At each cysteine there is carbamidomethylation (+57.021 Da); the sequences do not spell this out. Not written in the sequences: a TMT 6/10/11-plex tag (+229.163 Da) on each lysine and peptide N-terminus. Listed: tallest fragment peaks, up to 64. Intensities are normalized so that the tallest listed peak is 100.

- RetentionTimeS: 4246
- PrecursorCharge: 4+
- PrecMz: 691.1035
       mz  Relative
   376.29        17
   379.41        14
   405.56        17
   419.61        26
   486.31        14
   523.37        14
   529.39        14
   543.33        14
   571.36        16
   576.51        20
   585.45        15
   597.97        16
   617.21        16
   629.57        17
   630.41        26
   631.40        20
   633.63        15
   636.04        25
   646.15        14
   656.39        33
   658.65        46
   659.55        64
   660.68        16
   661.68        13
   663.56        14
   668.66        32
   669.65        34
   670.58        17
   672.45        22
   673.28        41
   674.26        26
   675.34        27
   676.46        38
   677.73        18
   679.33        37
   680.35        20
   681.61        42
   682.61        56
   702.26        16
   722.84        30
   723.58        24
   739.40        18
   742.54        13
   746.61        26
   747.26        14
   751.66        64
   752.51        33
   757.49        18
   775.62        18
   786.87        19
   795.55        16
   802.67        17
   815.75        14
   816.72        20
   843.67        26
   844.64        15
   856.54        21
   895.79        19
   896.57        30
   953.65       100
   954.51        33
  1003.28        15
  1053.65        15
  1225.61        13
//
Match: AGGAGLTVDCEGQPAMVVDRPYLR (90%)
Formula: C115[13C]4H194N33[15N]O37S2
Error: -1.5 ppm
Intensity explained: 27%
Bonds covered: 8 of 23
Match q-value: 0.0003
Protein's organism: Synechococcus elongatus
Precursor neutral mass: 2760.385 Da
Residues the ladder does not order: A1-A4, C10-E11, Q13-R24
Peak assignments: 953.65 (y16++), 659.55 (b12++), 751.66 (y13++), 656.39 (b6+), 722.84 (y12++), 856.54 (b8+), 757.49 (b7+), 739.40 (b7-H2O+), 597.97 (y15+++), 1053.65 (y18++), 1003.28 (y17++), 543.33 (b5+), 486.31 (b4+)

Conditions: The sample originates from Synechococcus elongatus PCC 7942 = FACHB-805. The study asks how the circadian clock controls glycogen metabolism in the cyanobacterium Synechococcus elongatus PCC 7942, focusing on rhythmic condensation of glycogen synthase GlgA. Cells collected at dawn and dusk were separated into insoluble pellet and soluble supernatant fractions, and their proteomes were compared by TMT-labelled quantitative proteomics. Conditions of this sample: strain: PCC 7942; time: dawn; extract: insoluble pellet fraction. Proteins were cut into peptides with trypsin. Run on Orbitrap Fusion Lumos, fragmented with CID. Fragment masses are of low resolution, good to about 0.5 m/z.